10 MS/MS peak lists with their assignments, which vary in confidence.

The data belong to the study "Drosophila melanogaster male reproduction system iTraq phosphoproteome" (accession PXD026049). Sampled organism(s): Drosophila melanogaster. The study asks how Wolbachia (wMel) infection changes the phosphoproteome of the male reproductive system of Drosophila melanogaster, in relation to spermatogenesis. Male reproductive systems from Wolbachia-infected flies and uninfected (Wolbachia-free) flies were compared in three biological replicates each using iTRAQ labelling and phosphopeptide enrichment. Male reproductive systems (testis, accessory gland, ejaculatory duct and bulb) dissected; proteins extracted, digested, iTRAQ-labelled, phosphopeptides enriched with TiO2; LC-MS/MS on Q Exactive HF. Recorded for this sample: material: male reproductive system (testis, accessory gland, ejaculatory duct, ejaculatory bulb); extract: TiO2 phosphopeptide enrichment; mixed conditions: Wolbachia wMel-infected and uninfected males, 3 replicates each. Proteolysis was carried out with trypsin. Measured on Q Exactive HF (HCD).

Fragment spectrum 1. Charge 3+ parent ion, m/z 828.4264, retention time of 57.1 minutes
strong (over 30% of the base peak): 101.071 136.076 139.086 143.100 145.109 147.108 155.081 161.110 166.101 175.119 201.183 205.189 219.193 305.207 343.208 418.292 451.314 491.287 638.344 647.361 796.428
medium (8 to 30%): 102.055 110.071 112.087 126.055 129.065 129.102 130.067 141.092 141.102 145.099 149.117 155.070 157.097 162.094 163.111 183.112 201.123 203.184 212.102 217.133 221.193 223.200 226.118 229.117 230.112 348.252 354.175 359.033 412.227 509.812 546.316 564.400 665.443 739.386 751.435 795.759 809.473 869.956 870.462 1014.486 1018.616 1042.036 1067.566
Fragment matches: y1 +R at 175.119, y3 +PA at 343.208, b1 +(itraq8)-I at 418.292, b3 +ND at 647.361, y4-H3PO4 at 412.227, y10-H3PO4++ at 546.316, y16-H3PO4++ at 869.956, precursor-H3PO4+++ at 795.759, imm. Q at 101.071, imm. E at 102.055, imm. R-NH3 at 112.087, imm. Y at 136.076, y16-H3PO4++ M+1 at 870.462
Candidate peptides: {"(itraq8)-INDIGAQYDALIRPES(ph)PAR": 0.90}
Calculated mass: 2482.2524 Da | Matched intensity: 24% | Bonds covered: 4 of 18 | From protein: Short stop, isoform H (shot, A1Z9J3) | Order not shown by the fragments: N2-D3, I4-S16, P17-A18

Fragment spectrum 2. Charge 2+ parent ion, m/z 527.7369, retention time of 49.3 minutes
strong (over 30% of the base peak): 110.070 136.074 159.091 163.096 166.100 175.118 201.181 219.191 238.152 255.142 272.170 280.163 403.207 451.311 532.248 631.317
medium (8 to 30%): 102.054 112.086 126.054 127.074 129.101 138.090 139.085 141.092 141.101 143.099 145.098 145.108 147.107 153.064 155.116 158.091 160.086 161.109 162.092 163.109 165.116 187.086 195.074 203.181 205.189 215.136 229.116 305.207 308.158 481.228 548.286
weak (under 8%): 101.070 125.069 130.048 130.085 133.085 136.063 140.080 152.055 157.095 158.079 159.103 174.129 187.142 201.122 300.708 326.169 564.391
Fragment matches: y1 +R at 175.118, y2 +P at 272.170, y3 +M at 403.207, y4 +E at 532.248, y5 +V at 631.317, y1-NH3 at 158.091, y2-NH3 at 255.142, b3-H3PO4 at 326.169, imm. E at 102.054, imm. R-NH3 at 112.086
Candidate peptides: {"(ac)-TS(ph)IVEMPR": 0.70, "(ac)-T(ph)SIVEMPR": 0.30}

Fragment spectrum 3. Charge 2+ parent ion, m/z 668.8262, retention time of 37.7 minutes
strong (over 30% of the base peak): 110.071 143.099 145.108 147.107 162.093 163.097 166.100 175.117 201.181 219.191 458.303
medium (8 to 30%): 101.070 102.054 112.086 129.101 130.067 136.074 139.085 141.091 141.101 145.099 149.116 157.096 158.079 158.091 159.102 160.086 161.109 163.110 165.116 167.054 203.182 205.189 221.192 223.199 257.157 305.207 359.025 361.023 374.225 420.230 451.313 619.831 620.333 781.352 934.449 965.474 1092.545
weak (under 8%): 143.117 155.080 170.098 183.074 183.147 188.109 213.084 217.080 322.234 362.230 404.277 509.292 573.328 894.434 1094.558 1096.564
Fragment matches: y1 +R at 175.117, y4 +LAV at 458.303, y5 +D at 573.328, y1-NH3 at 158.091, y2-NH3 at 257.157, b4-H3PO4 at 781.352, b5-H3PO4 at 894.434, b6-H3PO4 at 965.474, precursor-H3PO4++ at 619.831, imm. E at 102.054, imm. R-NH3 at 112.086, imm. Y at 136.074, precursor-H3PO4++ M+1 at 620.333
Candidate peptides: {"(itraq8)-S(ph)YEDLAVR": 0.80, "(itraq8)-SY(ph)EDLAVR": 0.20}
From protein: protein-serine/threonine phosphatase (Ppm1, Q9W0Q0)

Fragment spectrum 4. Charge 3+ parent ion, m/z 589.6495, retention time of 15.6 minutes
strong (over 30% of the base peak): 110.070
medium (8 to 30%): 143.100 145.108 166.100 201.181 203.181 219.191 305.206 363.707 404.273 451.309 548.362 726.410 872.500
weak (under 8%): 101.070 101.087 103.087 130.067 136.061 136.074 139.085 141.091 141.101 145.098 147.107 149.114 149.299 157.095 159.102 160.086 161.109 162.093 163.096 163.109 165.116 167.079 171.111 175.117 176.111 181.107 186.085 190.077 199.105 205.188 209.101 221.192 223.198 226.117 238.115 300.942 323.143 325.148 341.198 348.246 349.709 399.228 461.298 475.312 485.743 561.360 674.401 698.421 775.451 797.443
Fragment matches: y1 +K(itraq8) at 451.309, y2 +P at 548.362, y6++ at 485.743, b1 +(itraq8)-V at 404.273, b2 +A at 475.312, b4 +NH at 726.410, b4++ at 363.707, b5 +A at 797.443, b5++ at 399.228, y4-H3PO4 at 674.401, y5-H3PO4 at 775.451, y6-H3PO4 at 872.500, a3 at 561.360, int. ANH at 323.143, imm. H at 110.070, whole tag at 305.206
Candidate peptides: {"(itraq8)-VANHAPTGS(ph)PK(itraq8)": 0.95}
Calculated mass: 1765.9338 Da | Matched intensity: 47% | Bonds covered: 6 of 10 | From protein: Transcription factor (stwl, Q24156) | Order not shown by the fragments: N3-H4, P6-S9

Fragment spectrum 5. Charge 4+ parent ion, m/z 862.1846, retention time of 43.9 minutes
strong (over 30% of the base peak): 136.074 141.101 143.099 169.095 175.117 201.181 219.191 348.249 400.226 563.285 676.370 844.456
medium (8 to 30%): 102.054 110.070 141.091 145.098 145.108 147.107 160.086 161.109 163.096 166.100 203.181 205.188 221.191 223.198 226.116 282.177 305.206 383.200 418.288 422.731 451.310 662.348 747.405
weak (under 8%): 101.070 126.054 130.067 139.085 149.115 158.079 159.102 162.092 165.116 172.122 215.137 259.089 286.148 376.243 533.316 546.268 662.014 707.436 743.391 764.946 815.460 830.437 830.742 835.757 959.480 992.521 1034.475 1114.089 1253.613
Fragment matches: y1 +R at 175.117, y3 +PQ at 400.226, y4 +Y at 563.285, y5 +L at 676.370, y6 +A at 747.405, y7 +P at 844.456, y7++ at 422.731, y8 +D at 959.480, y2-NH3 at 286.148, y3-NH3 at 383.200, b9-H3PO4++ at 992.521, int. PAL at 282.177, imm. Q at 101.070, imm. E at 102.054, imm. Y at 136.074, whole tag at 305.206
Candidate peptides: {"(itraq8)-K(itraq8)K(itraq8)ENDS(ph)EEELEYDPALYPQR": 0.85, "(itraq8)-K(itraq8)K(itraq8)ENDSEEELEY(ph)DPALYPQR": 0.05}
Calculated mass: 3444.7218 Da | Matched intensity: 38% | Bonds covered: 7 of 19 | From protein: LD07162p (vig, Q9V426) | Order not shown by the fragments: K1-Y12, P18-Q19

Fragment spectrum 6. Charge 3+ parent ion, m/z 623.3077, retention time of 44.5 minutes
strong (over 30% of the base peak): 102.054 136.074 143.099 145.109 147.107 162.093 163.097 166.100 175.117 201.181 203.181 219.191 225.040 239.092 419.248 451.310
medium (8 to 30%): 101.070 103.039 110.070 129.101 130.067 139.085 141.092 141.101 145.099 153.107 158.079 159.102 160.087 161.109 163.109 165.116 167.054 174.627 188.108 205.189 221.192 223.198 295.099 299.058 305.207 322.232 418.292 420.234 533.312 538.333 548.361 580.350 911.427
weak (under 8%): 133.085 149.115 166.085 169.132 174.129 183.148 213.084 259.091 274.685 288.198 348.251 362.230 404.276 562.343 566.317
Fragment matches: y1 +K(itraq8) at 451.310, y2 +E at 580.350, b1 +(itraq8)-N at 419.248, b2 +F at 566.317, b5 +TED at 911.427, y2-H2O at 562.343, imm. E at 102.054, whole tag at 305.207
Candidate peptides: {"(itraq8)-NFTEDFDDEK(itraq8)": 0.90}
Calculated mass: 1866.9097 Da | Matched intensity: 15% | Bonds covered: 5 of 9 | From protein: Polyadenylate-binding protein (pAbp, P21187) | Order not shown by the fragments: T3-D5, F6-D8

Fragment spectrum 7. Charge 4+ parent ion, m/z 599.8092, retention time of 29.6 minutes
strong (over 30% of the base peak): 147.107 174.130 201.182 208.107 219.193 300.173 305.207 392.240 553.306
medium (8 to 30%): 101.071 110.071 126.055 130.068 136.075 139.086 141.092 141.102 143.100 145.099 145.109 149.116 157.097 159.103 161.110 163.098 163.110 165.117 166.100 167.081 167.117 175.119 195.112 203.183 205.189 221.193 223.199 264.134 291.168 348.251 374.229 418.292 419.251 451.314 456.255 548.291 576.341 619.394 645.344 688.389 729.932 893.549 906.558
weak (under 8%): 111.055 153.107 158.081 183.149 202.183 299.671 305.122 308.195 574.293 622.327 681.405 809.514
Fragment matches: y1 +R at 175.119, y4 +PPS at 456.255, y5 +P at 553.306, b1 +(itraq8)-S at 392.240, y6-H3PO4 at 622.327, y8-H3PO4++ at 576.341, y10-H3PO4++ at 681.405, y11-H3PO4++ at 729.932, b3-H3PO4 at 548.291, b4-H3PO4 at 645.344
Candidate peptides: {"(itraq8)-SSS(ph)PPPPLPK(itraq8)S(ph)PPPSR": 0.80, "(itraq8)-SS(ph)SPPPPLPK(itraq8)S(ph)PPPSR": 0.15}
From protein: A-kinase anchor protein 200 (Akap200, Q9VLL3)

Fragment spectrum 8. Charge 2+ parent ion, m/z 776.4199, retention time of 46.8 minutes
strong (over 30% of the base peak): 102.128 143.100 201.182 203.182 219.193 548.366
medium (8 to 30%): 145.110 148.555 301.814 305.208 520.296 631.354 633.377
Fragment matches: y2 +PK(itraq8) at 548.366, b2 +(itraq8)-TN at 520.296, b3 +I at 633.377
Candidate peptides: {"(itraq8)-TNIFGS(ph)PK(itraq8)": 0.90}
Calculated mass: 1550.8319 Da | Matched intensity: 22% | Bonds covered: 3 of 7 | From protein: LD23835p (BubR1, Q7KN56) | Order not shown by the fragments: T1-N2, F4-S6, P7-K8

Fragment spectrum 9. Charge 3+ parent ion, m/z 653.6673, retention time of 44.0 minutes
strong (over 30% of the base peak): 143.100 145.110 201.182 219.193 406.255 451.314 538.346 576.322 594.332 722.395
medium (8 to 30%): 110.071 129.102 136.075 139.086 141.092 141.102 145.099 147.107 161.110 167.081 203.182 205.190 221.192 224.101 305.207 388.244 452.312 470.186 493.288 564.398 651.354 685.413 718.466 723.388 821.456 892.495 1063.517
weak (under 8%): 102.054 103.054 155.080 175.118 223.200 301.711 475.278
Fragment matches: y1 +K(itraq8) at 451.314, y2 +S at 538.346, y3 +F at 685.413, b1 +(itraq8)-T at 406.255, b2 +S at 493.288, b3 +T at 594.332, b2-H2O at 475.278, b3-H2O at 576.322, b8-H3PO4 at 1063.517, whole tag at 305.207
Candidate peptides: {"(itraq8)-TSTPS(ph)STDLFSK(itraq8)": 0.35, "(itraq8)-TSTPSS(ph)TDLFSK(itraq8)": 0.35, "(itraq8)-TSTPSST(ph)DLFSK(itraq8)": 0.20}
From protein: TBC1 domain family member 23 (TBC1D23, Q9VPW9)

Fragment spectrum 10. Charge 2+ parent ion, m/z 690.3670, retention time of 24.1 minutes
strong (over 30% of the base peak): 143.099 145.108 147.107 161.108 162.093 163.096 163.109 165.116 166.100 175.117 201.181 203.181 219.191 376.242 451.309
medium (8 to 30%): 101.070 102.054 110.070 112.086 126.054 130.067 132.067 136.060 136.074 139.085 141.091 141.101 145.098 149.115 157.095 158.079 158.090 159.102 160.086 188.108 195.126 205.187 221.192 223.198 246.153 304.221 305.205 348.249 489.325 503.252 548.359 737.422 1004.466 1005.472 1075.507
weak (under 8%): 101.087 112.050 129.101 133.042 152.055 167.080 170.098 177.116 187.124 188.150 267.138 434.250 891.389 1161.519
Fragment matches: y1 +R at 175.117, y2 +A at 246.153, y4 +QE at 503.252, y7 +VC(cam)E at 891.389, y8 +L at 1004.466, b1 +(itraq8)-A at 376.242, b2 +L at 489.325, y1-NH3 at 158.090, a1 at 348.249, imm. Q at 101.070, imm. E at 102.054, imm. R-NH3 at 112.086, imm. C(cam) at 133.042, y8 M+1 at 1005.472
Candidate peptides: {"(itraq8)-ALVC(cam)EQEAR": 0.90}
Calculated mass: 1378.7182 Da | Matched intensity: 17% | Bonds covered: 5 of 8 | Order not shown by the fragments: V3-E5, Q6-E7